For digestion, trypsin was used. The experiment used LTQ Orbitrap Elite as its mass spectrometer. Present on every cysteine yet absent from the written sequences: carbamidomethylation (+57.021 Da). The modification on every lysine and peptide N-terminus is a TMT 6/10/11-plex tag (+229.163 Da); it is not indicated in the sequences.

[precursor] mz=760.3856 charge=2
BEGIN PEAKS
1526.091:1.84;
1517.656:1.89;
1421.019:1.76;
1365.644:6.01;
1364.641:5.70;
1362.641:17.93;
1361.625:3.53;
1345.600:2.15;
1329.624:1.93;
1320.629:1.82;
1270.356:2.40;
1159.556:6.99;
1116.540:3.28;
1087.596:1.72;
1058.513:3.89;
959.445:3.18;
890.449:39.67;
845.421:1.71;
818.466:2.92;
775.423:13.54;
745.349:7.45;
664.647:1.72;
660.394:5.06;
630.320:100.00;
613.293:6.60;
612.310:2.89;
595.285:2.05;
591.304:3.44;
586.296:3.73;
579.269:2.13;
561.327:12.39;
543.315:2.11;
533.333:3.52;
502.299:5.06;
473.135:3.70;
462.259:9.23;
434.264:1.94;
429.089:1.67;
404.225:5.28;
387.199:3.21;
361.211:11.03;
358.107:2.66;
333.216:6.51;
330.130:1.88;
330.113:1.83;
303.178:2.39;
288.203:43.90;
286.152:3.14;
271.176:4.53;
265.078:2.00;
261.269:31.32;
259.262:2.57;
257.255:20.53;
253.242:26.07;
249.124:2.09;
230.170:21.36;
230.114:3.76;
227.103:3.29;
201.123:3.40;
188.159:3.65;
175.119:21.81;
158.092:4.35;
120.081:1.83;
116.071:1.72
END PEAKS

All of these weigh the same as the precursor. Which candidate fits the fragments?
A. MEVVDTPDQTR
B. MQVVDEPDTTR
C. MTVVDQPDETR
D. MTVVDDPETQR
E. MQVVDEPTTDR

Select D (MTVVDDPETQR).

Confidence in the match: 99%
Peak annotations:
- y1+, 175.119
- y2+, 303.178
- y3+, 404.225
- y5+, 630.320
- y6+, 745.349
- y8+, 959.445
- y9+, 1058.513
- y10+, 1159.556
- b1+, 361.211
- b2+, 462.259
- b3+, 561.327
- b4+, 660.394
- b5+, 775.423
- b6+, 890.449
- b8+, 1116.540
- y1-NH3+, 158.092
- y2-NH3+, 286.152
- y3-NH3+, 387.199
- y5-H2O+, 612.310
- y5-NH3+, 613.293
- b3-H2O+, 543.315
- a1+, 333.216
- a2+, 434.264
- a3+, 533.333
- int TV, 201.123
- int PE, 227.103
- int TQ, 230.114
- int VDD, 330.130
- cleaved tag, 230.170